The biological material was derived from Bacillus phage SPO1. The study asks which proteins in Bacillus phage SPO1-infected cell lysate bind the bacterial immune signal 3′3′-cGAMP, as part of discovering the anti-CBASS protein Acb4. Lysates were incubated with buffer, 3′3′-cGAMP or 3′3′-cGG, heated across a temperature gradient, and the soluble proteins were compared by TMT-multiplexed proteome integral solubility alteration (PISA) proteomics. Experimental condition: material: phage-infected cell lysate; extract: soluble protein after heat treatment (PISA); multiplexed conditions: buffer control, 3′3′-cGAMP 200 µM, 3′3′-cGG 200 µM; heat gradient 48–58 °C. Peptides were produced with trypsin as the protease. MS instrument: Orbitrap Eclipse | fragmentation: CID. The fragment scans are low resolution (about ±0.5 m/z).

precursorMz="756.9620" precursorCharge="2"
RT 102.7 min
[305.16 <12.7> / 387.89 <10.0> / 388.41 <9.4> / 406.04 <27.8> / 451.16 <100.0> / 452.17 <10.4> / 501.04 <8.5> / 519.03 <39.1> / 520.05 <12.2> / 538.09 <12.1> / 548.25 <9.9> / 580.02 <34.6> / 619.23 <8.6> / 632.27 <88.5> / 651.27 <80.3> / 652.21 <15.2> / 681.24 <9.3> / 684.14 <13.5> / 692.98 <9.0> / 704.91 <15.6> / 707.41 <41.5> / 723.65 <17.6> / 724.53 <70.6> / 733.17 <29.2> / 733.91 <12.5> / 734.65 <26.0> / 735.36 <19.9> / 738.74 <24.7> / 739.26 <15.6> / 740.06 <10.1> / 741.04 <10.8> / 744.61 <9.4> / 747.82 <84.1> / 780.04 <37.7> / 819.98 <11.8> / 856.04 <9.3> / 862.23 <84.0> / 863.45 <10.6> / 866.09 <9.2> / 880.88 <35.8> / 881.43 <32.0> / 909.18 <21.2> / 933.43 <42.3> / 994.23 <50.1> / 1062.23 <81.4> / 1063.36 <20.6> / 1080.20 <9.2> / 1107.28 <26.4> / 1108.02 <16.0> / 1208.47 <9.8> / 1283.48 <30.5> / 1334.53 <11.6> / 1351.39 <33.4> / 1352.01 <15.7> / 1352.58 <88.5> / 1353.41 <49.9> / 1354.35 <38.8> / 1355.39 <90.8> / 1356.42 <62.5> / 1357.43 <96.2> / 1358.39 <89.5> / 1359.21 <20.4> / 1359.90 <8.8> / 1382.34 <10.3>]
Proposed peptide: [+304.2071]-TLLTEAEK[+304.2071]
Confidence: 0.99
Close rivals: none in contention
Elemental formula: C55[13C]14H119N11[15N]4O21
Precursor error: +2.5 ppm
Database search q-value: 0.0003
Residues the ladder does not order: none
Matched peaks: y(1) 451.16; y(2) 580.02; y(3) 651.27; y(4) 780.04; y(5) 881.43; y(6) 994.23; y(7) 1107.28; b(1) 406.04; b(2) 519.03; b(3) 632.27; b(4) 733.17; b(5) 862.23; b(6) 933.43; b(7) 1062.23; b(2)-H2O 501.04; p-H2O(2+) 747.82; y(1)+i 452.17; b(2)+i 520.05; y(3)+i 652.21; b(7)+i 1063.36